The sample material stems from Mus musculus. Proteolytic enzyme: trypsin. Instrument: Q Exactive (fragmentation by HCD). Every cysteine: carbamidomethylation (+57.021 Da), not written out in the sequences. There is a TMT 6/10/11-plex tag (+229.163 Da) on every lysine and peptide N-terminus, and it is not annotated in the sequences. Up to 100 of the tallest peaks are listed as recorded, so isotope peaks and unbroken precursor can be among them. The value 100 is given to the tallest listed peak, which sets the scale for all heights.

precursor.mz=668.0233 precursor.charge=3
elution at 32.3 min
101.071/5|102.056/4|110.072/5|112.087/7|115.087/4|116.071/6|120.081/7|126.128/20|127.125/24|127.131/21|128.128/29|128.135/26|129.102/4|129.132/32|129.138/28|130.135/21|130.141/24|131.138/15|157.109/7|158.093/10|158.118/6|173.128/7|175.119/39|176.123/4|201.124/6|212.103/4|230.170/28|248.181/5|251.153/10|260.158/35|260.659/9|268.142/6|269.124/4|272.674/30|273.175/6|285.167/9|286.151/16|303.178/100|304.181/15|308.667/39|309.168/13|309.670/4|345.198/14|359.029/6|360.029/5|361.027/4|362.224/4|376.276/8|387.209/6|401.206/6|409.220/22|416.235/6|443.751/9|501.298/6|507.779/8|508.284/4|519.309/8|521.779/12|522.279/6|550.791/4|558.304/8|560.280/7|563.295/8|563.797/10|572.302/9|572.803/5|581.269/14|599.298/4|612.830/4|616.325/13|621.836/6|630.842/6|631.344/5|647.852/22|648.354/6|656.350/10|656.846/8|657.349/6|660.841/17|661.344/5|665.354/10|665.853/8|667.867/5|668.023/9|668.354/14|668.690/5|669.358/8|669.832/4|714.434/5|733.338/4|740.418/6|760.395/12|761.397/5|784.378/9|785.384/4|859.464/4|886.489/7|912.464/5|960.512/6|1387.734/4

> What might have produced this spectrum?
1) DRDGQLQTVSLAADQR [99%]

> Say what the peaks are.
101.071 Q immonium
112.087 R-NH3 immonium
126.128 reporter ion
127.125 reporter ion
127.131 reporter ion
128.128 reporter ion
128.135 reporter ion
129.132 reporter ion
129.138 reporter ion
130.135 reporter ion
130.141 reporter ion
131.138 reporter ion
157.109 y1-H2O+
158.093 y1-NH3+
173.128 int TV-CO
175.119 y1+
176.123 y1+ 13C
201.124 int TV
230.170 intact tag
251.153 b2++
285.167 y2-H2O+
286.151 y2-NH3+
303.178 y2+
304.181 y2+ 13C
308.667 b3++
309.168 b3++ 13C
309.670 b3++ 13C2
345.198 b1+
401.206 b5++
501.298 b2+
521.779 b7++
522.279 b7++ 13C
560.280 y5+
563.295 b8-H2O++
563.797 b8-H2O++ 13C
572.302 b8++
572.803 b8++ 13C
599.298 b3-NH3+
612.830 b9-H2O++
616.325 b3+
621.836 b9++
656.350 b10-H2O++
656.846 b10-H2O++ 13C
657.349 b10-H2O++ 13C2
665.354 b10++
665.853 b10++ 13C
668.023 precursor+++
668.354 precursor+++ 13C
668.690 precursor+++ 13C2
760.395 y7+
761.397 y7+ 13C
784.378 b5-NH3+
785.384 b5-NH3+ 13C
859.464 y8+
960.512 y9+

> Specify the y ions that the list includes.
y1, y2, y5, y7, y8 and y9.

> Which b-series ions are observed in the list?
b1, b2, b3, b5, b7, b8, b9 and b10.

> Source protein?
Tenascin XB (Tnxb, A0A5F8MPH8), residues 3601 to 3616; number of other genes with the same peptide: 1.